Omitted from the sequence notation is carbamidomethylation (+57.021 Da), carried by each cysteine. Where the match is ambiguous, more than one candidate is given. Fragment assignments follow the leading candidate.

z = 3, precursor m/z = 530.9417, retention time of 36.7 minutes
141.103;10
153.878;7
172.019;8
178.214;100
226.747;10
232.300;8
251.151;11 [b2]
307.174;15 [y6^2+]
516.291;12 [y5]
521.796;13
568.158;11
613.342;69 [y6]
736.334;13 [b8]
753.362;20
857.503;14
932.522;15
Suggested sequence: HLGGGEGQK[GG]PGGNIR - fairly confident
PTMs: a diglycine remnant of ubiquitin on K9
Calculated mass: 1589.8022 Da
From protein: Protein BEX4 (BEX4, Q9NWD9)
Location: 37-51
Measured neutral mass: 1589.803 Da
Residues the ladder does not order: H1-L2, G3-Q8, G11-R15

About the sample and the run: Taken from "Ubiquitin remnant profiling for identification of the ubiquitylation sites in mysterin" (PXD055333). The sample analysed here came from Homo sapiens. Enzymatic digestion was performed using trypsin. Fragmentation by HCD; spectra measured on Orbitrap Fusion Lumos.